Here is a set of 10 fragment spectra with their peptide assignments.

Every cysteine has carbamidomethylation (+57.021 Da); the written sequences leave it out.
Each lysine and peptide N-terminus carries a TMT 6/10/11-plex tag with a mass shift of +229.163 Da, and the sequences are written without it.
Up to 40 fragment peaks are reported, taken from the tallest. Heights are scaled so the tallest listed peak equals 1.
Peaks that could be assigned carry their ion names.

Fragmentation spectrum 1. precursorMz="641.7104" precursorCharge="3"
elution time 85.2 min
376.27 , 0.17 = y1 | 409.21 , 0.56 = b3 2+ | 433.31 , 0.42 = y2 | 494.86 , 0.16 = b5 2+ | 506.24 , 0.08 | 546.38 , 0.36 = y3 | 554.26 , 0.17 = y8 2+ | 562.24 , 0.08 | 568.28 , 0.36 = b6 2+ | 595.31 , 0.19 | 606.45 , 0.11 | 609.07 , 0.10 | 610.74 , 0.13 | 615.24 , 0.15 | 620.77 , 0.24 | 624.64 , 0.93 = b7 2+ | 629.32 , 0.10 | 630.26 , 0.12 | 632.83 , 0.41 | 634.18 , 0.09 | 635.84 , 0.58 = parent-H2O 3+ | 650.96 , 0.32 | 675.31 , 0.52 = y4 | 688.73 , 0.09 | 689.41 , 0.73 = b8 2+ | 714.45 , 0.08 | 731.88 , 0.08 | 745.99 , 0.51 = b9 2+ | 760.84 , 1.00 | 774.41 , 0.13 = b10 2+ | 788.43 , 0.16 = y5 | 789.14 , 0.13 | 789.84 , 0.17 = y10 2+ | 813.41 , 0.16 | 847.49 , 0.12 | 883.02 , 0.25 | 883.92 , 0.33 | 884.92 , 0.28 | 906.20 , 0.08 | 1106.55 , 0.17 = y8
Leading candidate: DKDGNFLELGK 99%
Taxon: Mus musculus
Order taken from the database: K2-D3, G4-N5

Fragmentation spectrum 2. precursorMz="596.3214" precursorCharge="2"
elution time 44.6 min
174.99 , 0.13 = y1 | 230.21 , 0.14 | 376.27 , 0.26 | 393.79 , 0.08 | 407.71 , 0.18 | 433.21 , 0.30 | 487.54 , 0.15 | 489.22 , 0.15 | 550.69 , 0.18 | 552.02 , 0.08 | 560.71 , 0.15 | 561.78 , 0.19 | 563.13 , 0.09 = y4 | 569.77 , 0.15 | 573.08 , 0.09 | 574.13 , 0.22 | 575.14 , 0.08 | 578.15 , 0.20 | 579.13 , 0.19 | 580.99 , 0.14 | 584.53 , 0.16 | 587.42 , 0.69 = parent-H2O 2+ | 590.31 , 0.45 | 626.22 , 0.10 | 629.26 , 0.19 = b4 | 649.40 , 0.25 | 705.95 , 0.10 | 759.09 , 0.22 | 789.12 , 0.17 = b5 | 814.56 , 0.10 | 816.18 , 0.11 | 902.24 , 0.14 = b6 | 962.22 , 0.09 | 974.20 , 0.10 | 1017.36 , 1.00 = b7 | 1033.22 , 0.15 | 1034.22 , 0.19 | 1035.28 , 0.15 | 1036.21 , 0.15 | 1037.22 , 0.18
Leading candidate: GQTICIDR 90%
Taxon: Mus musculus
Order taken from the database: G1-I4

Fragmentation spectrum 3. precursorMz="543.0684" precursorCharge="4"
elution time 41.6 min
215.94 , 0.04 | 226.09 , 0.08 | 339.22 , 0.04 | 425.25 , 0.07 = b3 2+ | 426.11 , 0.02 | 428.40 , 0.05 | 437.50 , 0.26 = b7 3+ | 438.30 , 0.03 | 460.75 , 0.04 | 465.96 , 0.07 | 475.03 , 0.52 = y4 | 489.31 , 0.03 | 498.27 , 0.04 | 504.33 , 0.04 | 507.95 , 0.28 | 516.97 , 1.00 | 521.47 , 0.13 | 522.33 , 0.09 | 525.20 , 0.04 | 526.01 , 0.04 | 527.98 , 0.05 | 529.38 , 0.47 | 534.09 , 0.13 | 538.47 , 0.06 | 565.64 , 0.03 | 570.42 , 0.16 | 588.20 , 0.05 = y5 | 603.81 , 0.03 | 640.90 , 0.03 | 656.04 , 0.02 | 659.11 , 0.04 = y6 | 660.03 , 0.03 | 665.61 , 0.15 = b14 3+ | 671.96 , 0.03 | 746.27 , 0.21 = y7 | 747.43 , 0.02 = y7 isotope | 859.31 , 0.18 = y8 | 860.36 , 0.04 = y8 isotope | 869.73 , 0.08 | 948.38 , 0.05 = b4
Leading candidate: KYVVHPQISALNADR 99%
Taxon: Mus musculus
Order taken from the database: K1-V3, H5-Q7, N12-D14

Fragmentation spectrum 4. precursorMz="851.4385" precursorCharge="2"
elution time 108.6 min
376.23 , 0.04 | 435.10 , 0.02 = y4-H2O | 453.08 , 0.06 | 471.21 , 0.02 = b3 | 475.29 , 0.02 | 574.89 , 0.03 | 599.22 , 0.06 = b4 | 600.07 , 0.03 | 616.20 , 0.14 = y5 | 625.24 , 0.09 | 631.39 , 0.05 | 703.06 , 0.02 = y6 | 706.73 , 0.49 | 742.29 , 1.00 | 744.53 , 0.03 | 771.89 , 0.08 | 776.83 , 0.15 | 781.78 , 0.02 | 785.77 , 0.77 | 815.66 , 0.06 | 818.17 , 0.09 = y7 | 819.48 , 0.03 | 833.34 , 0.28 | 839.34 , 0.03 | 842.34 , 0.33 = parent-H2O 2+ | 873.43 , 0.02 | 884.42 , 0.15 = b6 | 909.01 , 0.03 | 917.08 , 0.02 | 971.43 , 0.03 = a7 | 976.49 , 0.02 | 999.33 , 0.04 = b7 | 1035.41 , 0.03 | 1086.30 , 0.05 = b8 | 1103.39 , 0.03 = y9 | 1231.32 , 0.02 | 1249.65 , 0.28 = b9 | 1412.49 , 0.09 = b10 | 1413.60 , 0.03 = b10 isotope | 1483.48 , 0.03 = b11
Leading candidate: GLAQWVDSYYASL 99%
Taxon: Mus musculus
Order taken from the database: G1-A3, W5-V6, S12-L13

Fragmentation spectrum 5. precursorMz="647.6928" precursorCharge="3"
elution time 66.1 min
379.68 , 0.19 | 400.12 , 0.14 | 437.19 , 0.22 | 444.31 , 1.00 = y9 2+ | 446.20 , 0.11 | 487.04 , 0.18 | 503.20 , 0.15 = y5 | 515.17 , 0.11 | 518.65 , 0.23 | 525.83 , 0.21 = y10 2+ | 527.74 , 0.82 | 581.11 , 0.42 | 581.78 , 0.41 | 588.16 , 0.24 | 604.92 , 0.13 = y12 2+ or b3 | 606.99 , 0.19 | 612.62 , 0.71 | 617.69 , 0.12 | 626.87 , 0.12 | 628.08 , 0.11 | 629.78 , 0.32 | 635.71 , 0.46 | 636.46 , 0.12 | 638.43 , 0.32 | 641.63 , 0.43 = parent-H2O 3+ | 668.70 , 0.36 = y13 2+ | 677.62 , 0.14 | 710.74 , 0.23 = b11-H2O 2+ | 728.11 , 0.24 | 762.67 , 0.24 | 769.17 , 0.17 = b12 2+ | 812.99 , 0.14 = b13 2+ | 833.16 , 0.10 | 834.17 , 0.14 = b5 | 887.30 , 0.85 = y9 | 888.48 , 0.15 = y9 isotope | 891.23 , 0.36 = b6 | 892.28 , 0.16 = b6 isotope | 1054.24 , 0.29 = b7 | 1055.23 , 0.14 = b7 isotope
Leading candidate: IVYQTGYPSSIVSAAR 90%
Taxon: Mus musculus
Order taken from the database: I1-Y3, Q4-T5, P8-I11, A14-R16

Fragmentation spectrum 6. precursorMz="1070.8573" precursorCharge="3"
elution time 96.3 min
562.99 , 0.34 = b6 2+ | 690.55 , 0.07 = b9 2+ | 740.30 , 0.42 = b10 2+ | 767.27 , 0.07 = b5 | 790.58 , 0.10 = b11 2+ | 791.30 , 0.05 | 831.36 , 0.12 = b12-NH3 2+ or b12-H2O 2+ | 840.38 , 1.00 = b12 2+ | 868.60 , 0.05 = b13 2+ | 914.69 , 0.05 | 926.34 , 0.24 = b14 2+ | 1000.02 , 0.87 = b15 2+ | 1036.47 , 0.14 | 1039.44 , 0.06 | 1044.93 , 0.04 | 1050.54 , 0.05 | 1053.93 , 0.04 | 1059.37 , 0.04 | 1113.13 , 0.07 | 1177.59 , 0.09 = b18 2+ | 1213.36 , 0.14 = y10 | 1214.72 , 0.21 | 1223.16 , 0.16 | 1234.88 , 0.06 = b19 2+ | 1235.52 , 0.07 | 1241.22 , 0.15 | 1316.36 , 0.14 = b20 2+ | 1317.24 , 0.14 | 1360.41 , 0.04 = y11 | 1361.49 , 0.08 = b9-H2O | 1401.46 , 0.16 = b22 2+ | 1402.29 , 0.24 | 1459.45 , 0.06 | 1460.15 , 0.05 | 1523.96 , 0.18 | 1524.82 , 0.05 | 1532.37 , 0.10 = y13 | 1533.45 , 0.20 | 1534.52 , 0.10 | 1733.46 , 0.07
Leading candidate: YGAFVKPSAVTVGDFPEEDYGLDEM(ox) 99%
Taxon: Mus musculus
Order taken from the database: Y1-V5, P7-A9, P16-E18, G21-L22, D23-M25

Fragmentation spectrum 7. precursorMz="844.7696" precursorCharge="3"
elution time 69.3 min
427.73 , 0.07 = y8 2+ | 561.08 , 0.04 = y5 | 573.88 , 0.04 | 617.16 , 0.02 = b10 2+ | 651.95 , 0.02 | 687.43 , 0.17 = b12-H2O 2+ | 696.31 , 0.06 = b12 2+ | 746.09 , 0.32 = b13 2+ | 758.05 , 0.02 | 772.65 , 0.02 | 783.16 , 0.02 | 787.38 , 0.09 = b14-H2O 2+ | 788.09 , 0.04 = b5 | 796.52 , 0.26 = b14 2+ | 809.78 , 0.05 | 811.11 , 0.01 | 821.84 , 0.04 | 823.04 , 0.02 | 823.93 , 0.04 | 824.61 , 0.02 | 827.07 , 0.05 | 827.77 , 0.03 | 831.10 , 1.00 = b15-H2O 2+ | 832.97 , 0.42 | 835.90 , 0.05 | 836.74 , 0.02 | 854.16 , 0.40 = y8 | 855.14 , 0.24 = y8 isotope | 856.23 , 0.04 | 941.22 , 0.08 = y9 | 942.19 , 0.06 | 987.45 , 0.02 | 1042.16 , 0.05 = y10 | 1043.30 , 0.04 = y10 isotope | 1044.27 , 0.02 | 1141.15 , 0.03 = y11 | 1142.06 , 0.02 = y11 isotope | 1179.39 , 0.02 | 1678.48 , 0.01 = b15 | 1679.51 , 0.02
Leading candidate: TCPSISSAISSAVTSPPVGNQSR 90%
Taxon: Mus musculus
Order taken from the database: T1-I5, S6-S10, S11-A12, P16-V18, G19-R23

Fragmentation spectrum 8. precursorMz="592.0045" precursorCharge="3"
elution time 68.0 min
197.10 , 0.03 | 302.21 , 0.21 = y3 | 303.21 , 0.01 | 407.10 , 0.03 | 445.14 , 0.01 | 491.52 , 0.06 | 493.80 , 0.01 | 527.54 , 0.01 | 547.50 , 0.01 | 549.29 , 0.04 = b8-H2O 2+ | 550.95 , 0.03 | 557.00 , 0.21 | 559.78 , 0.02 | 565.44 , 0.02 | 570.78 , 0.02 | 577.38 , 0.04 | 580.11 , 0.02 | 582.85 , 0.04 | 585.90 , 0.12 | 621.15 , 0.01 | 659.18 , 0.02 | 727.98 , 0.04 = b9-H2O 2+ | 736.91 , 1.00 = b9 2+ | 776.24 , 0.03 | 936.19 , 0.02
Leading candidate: IIENGETEKPVS 90%
Taxon: Mus musculus
Order taken from the database: I1-K9, P10-S12

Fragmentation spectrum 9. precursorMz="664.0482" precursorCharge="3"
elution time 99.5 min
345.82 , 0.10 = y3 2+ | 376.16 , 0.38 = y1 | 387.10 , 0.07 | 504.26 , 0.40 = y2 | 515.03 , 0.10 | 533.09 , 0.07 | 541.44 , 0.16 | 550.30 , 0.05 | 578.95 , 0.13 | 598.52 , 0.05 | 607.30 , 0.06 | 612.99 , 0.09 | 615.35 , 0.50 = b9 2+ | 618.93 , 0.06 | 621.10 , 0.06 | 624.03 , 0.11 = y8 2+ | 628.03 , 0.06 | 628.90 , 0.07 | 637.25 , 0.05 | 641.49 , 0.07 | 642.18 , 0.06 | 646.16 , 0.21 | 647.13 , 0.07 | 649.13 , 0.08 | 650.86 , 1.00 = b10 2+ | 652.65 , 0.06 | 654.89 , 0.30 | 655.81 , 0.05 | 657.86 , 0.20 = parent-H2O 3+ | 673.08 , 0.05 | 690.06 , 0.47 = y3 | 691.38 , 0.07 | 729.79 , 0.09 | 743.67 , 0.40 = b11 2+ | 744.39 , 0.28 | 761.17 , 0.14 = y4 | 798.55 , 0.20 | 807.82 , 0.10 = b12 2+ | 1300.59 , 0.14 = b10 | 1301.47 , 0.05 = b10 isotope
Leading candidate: SWLGAPIQFAWQK 99%
Taxon: Mus musculus
Order taken from the database: S1-A5, P6-F9

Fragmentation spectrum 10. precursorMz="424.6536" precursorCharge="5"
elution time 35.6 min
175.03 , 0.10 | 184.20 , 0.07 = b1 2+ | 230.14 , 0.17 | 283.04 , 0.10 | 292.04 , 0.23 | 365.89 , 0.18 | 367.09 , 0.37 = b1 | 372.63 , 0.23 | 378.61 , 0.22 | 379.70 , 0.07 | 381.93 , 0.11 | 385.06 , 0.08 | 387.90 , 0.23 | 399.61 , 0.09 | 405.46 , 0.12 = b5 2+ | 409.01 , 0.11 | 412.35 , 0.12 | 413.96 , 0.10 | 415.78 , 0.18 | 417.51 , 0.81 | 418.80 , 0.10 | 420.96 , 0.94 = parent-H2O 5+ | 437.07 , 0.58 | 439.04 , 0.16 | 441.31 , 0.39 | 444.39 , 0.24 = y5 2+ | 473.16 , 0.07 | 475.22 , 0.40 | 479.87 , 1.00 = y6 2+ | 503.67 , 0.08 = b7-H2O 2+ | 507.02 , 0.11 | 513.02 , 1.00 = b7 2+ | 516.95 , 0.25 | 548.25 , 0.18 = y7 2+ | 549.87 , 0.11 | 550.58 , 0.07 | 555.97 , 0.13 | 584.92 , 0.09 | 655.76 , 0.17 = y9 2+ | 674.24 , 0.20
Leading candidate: HSELINTHAELLRK 99%
Taxon: Mus musculus
Order taken from the database: S2-I5, N6-T7, E10-K14

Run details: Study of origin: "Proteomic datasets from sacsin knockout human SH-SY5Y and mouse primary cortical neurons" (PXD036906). The analysed material came from Mus musculus. Protease for the digest: trypsin. Fragmented using CID. MS2 resolution: low (0.5 m/z tolerance).